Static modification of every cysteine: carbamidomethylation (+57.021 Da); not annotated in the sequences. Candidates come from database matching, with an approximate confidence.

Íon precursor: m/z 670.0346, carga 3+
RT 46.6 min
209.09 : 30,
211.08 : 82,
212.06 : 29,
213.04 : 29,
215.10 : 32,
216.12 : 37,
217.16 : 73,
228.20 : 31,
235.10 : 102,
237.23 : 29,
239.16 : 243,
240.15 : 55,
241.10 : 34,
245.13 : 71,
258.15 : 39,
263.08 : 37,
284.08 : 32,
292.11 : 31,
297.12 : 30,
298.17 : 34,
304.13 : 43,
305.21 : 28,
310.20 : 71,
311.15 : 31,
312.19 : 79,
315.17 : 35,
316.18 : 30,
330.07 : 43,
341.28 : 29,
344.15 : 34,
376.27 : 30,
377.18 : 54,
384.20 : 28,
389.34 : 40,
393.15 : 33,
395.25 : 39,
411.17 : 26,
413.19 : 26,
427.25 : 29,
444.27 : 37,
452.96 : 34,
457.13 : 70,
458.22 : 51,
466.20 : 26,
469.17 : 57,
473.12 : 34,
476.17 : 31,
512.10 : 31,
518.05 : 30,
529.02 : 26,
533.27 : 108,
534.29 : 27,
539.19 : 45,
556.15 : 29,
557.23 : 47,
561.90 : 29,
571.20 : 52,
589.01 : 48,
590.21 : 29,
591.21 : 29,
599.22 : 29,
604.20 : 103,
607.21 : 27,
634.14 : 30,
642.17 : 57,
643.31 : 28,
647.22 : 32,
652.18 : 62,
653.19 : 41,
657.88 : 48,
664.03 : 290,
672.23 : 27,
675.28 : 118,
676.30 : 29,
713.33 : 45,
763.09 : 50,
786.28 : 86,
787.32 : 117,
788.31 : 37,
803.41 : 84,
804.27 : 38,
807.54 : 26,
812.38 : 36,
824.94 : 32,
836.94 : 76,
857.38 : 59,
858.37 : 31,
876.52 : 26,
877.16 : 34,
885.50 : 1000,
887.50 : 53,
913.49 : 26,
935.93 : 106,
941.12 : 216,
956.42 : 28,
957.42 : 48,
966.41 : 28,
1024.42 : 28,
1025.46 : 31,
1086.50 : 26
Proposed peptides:
1. KVQLPFVETYQAAGTLSR (99%)
Molecular formula: C91H146N24O27
Calculated monoisotopic mass: 2007.0789 Da
Cleavages seen: 10 of 17
Protein: Acetolactate synthase (alsS, Q04789)
Location: 236-253
Order not fixed by the main ion series: K1-V2, Q3-L4, P5-F6, E8-T9, T15-R18
Matched peaks:
b2-NH3 211.08
b2 228.20
b4^2 235.10
b4 469.17
y4 476.17
y5 533.27
y6 604.20
prec-H2O^3 664.03
y7 675.28
y7 13C 676.30
b6 713.33
y8-NH3 786.28
y8 803.41
y8 13C 804.27
b7 812.38
y9 966.41

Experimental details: Sampled organism(s): Bacillus subtilis subsp. subtilis NCIB 3610 = ATCC 6051 = DSM 10. The sample: strain: NCIB 3610; material: pellicle biofilm cells; time: 32 h. The digestion used trypsin. The experiment used HCD for fragmentation. Low-resolution MS/MS; allow 0.5 m/z on fragment masses.